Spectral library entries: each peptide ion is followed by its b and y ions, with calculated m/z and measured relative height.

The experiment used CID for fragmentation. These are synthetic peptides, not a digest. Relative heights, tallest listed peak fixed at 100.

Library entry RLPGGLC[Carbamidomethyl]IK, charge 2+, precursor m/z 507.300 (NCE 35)
  147.113:5.6 y1
  241.148:1.2 b5^2
  260.197:17.6 y2
  267.159:0.6 y4^2
  270.192:13.0 b2
  297.690:12.0 b6^2
  324.181:0.6 y6^2
  367.245:1.4 b3
  372.707:3.7 y7^2
  377.705:89.0 b7^2
  420.228:26.3 y3
  424.267:5.8 b4
  429.249:2.8 y8^2
  434.247:6.1 b8^2
  481.288:20.2 b5
  533.312:4.3 y4
  590.333:5.3 y5
  594.372:48.6 b6
  647.354:6.3 y6
  744.407:31.3 y7
  754.403:100.0 b7
  857.491:9.8 y8
  867.487:84.4 b8

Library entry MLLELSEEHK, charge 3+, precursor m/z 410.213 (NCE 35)
  142.589:0.3 y2^2
  147.113:1.4 y1
  207.111:0.6 y3^2
  245.132:21.9 b2
  284.172:1.4 y2
  315.148:3.4 y5^2
  413.214:0.6 y3
  487.258:3.0 b4
  492.753:3.0 y8^2
  541.763:1.8 b9^2
  542.257:5.4 y4
  549.295:100.0 y9^2
  600.343:1.6 b5
  629.289:6.5 y5
  687.375:0.3 b6
  742.373:9.1 y6
  816.417:0.2 b7
  871.416:3.4 y7
  945.460:0.1 b8
  984.500:0.1 y8

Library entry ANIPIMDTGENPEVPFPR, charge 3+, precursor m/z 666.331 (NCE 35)
  186.087:0.1 b2
  210.124:0.1 y3^2
  258.650:4.1 y4^2
  272.172:1.7 y2
  299.171:8.6 b3
  308.184:1.0 y5^2
  396.224:0.8 b4
  419.240:1.4 y3
  421.232:21.8 y7^2
  478.253:5.6 y8^2
  509.308:5.9 b5
  516.293:63.0 y4
  542.775:0.7 y9^2
  571.285:1.0 y10^2
  615.361:16.1 y5
  640.349:8.2 b6
  744.404:5.6 y6
  744.843:5.6 y13^2
  755.376:0.5 b7
  801.385:1.0 y14^2
  841.457:100.0 y7
  856.423:1.0 b8
  906.453:3.3 y16^2
  913.445:0.2 b9
  955.500:1.9 y8
  963.475:0.1 y17^2
  1042.487:1.3 b10
  1084.542:0.9 y9
  1141.564:0.3 y10
  1156.530:3.7 b11
  1242.611:0.1 y11
  1253.583:0.1 b12
  1382.626:0.3 b13
  1481.694:0.7 b14
  1698.816:0.1 y15

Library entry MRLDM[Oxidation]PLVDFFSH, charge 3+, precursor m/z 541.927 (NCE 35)
  243.109:1.1 y2
  288.149:10.5 b2
  326.640:6.0 y5^2
  332.151:1.9 b5^2
  376.174:6.6 y6^2
  380.678:12.1 b6^2
  390.177:5.5 y3
  401.233:3.2 b3
  437.220:61.0 b7^2
  486.754:85.4 b8^2
  516.260:24.7 b4
  612.274:3.3 y10^2
  652.273:54.7 y5
  663.295:12.1 b5
  668.816:3.3 y11^2
  751.341:100.0 y6
  760.348:1.8 b6
  864.425:1.6 y7
  873.432:3.7 b7
  961.478:4.2 y8

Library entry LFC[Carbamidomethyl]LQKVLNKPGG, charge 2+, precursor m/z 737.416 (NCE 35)
  230.114:38.7 y3
  261.160:6.7 b2
  293.171:0.7 y6^2
  358.208:23.3 y4
  421.190:36.5 b3
  445.252:1.7 b7^2
  472.251:30.2 y5
  501.794:0.9 b8^2
  527.324:3.7 y10^2
  534.274:13.1 b4
  585.336:56.1 y6
  607.340:81.5 y11^2
  622.863:6.7 b10^2
  662.333:32.8 b5
  671.389:16.9 b11^2
  680.874:24.9 y12^2
  684.404:91.3 y7
  790.428:14.1 b6
  812.499:42.2 y8
  889.496:69.3 b7
  940.557:27.1 y9
  1002.581:61.9 b8
  1053.641:26.1 y10
  1116.623:37.4 b9
  1213.672:12.4 y11
  1244.718:100.0 b10
  1341.771:0.3 b11
  1360.741:0.2 y12

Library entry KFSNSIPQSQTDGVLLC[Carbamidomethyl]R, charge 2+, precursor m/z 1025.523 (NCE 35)
  335.150:1.2 y2
  363.203:1.3 b3
  448.234:2.8 y3
  477.246:1.2 b4
  495.256:0.9 b9^2
  531.274:2.2 y9^2
  559.285:0.1 b10^2
  561.318:5.8 y4
  564.278:0.7 b5
  574.790:0.3 y10^2
  660.386:10.4 y5
  667.323:0.1 b12^2
  677.362:24.7 b6
  687.346:1.4 y12^2
  695.833:0.1 b13^2
  717.408:42.4 y6
  743.888:0.2 y13^2
  745.368:0.4 b14^2
  774.414:0.8 b7
  787.404:0.2 y14^2
  832.435:1.9 y7
  844.425:0.2 y15^2
  858.452:0.1 b16^2
  887.941:0.7 y16^2
  902.473:2.1 b8
  933.482:3.2 y8
  938.467:0.2 b17^2
  961.475:5.0 y17^2
  989.505:0.9 b9
  1061.541:2.4 y9
  1117.564:1.4 b10
  1148.573:6.5 y10
  1218.611:1.2 b11
  1276.631:1.0 y11
  1333.638:22.4 b12
  1373.684:100.0 y12
  1390.660:0.2 b13
  1486.768:3.3 y13
  1489.728:3.1 b14
  1573.800:1.8 y14
  1602.812:1.7 b15
  1687.843:0.6 y15
  1715.896:1.6 b16
  1774.875:1.1 y16
  1875.927:0.4 b17